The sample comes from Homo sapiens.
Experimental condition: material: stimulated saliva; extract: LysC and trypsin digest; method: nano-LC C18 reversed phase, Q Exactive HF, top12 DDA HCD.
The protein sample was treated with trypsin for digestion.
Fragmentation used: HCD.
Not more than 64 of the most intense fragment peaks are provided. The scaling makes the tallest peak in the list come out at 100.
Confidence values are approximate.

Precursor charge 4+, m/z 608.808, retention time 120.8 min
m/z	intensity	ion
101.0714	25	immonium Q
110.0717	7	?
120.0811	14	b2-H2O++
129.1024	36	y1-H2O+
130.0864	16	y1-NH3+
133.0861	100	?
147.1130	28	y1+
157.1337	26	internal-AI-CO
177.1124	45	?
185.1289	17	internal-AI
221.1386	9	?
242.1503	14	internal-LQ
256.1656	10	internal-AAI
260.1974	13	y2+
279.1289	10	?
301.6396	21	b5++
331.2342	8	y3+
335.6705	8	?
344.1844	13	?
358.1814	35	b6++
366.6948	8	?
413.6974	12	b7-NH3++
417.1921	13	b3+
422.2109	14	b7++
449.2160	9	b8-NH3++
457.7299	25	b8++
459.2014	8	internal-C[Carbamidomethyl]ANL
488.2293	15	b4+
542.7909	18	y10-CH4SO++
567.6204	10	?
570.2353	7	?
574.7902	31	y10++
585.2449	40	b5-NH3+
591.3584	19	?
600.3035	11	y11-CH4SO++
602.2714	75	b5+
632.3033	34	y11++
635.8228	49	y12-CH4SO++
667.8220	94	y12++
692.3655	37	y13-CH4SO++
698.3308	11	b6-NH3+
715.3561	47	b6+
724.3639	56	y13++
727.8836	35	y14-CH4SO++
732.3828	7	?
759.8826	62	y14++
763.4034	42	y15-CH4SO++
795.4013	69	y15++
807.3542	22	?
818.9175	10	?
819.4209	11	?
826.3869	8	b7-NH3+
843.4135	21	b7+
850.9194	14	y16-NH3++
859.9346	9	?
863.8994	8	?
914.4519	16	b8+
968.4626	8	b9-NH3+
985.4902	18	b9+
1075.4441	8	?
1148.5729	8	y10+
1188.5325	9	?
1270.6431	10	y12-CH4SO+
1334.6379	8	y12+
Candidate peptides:
#1 KQC[Carbamidomethyl]ANLQAAIADAEQRGEM[Oxidation]ALK | very high
Chemical formula: C99H170N32O35S2; Theoretical neutral mass: 2431.1948 Da; Explained intensity: 79%; Measured neutral mass: 2431.203 Da